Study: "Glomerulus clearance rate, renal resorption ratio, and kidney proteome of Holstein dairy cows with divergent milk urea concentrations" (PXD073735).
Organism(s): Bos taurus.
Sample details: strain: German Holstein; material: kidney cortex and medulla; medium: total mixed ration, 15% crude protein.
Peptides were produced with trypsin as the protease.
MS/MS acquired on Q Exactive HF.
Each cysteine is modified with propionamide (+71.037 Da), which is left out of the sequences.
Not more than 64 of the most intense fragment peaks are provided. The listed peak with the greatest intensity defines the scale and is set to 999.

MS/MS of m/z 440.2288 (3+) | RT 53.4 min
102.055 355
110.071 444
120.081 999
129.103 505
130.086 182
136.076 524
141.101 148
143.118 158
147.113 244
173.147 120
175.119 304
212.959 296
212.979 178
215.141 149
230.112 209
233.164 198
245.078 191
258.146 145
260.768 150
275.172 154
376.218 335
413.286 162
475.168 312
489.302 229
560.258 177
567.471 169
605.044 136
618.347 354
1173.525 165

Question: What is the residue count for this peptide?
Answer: 11 residues long.

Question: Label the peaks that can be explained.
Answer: 147.113: y1 +K, 275.172: y2 +Q, 376.218: y3 +T, 489.302: y4 +I, 618.347: y5 +E, 475.168: b4, 129.103: y1-H2O, 130.086: y1-NH3, 258.146: y2-NH3, 102.055: immonium E

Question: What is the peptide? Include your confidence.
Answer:
#1 TEDELLEITQK (prob. 99%)